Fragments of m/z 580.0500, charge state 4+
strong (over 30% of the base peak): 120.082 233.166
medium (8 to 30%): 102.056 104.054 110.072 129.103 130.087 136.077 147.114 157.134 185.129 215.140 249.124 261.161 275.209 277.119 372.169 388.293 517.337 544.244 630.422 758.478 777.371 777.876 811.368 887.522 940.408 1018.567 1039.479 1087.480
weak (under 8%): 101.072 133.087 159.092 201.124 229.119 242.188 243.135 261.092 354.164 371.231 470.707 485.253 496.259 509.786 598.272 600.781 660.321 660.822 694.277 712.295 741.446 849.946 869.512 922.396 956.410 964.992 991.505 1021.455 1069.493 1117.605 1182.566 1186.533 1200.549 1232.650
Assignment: LFETEHSQLDVMEQLELKK
Match probability: 99%
Mods: none
Theoretical neutral mass: 2316.1671 Da
Mass error: +1.6 ppm
Share of listed intensity explained: 66%
Bond coverage: 11 of 18
Organism: Homo sapiens
Precursor neutral mass: 2316.171 Da
Peak annotations:
  147.114 y1
  275.209 y2
  388.293 y3
  517.337 y4
  630.422 y5
  758.478 y6
  887.522 y7
  1018.567 y8
  509.786 y8++
  1232.650 y10
  261.161 b2
  1200.549 b10
  600.781 b10++
  129.103 y1-H2O
  130.087 y1-NH3
  741.446 y6-NH3
  371.231 y6-NH3++
  869.512 y7-H2O
  233.166 a2
  201.124 int(LD-CO)
  215.140 int(LE-CO)
  229.119 int(LD)
  242.188 int(LK)
  243.135 int(LE)
  249.124 int(FE-CO)
  261.092 int(ME)
  277.119 int(FE)
  101.072 immonium Q
  102.056 immonium E
  104.054 immonium M
  110.072 immonium H
  120.082 immonium F

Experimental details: The sample material stems from Homo sapiens. Sample conditions: strain: HMEC; material: cell line. The enzyme used for digestion was trypsin. Precursor fragmentation: HCD.